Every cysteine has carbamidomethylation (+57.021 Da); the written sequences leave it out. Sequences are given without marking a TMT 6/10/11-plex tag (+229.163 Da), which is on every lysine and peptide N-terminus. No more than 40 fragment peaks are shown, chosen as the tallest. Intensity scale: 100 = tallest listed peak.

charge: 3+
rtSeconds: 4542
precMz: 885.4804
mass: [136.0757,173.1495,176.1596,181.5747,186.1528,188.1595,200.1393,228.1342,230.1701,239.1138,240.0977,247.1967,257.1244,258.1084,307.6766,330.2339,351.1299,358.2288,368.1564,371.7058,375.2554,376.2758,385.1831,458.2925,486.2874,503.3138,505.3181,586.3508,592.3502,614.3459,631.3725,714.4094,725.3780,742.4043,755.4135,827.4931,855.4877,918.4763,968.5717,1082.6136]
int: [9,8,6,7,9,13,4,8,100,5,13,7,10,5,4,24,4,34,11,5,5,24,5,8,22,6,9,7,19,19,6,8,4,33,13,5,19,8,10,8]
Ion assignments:
y(1): 376.28
y(2): 505.32
y(3): 592.35
y(4): 755.41
y(5): 918.48
b(1): 358.23
b(2): 486.29
b(3): 614.35
b(4): 742.40
b(5): 855.49
b(6): 968.57
b(7): 1082.61
b(4)-NH3: 725.38
a(1): 330.23
a(2): 458.29
a(3): 586.35
a(4): 714.41
a(5): 827.49
LN-CO internal: 200.14
LN internal: 228.13
QE-H2O internal: 240.10
QQ internal: 257.12
QE internal: 258.11
QQQ internal: 385.18
imm. Y: 136.08
intact tag: 230.17
Candidate peptides: {"QQQQLLNLRQEQYYSEK": "99%"}
Modified residues: only the fixed ones | Calculated mass: 2653.4230 Da | Matched intensity: 82% | Bonds covered: 12 of 16 | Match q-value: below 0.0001 | Measured neutral mass: 2653.419 Da

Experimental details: This one is from Mus musculus. Recorded for this sample: strain: C57BL/6J background; material: hippocampus; time: postnatal day 20; extract: total proteome (phospho-enrichment flow-through), high-pH reversed-phase fraction; tmt mix: 5 control and 5 Ndr1/2 double knockout hippocampi; fraction: high-pH fraction 4. For digestion, trypsin was used. Spectra were recorded on Orbitrap Eclipse using HCD fragmentation.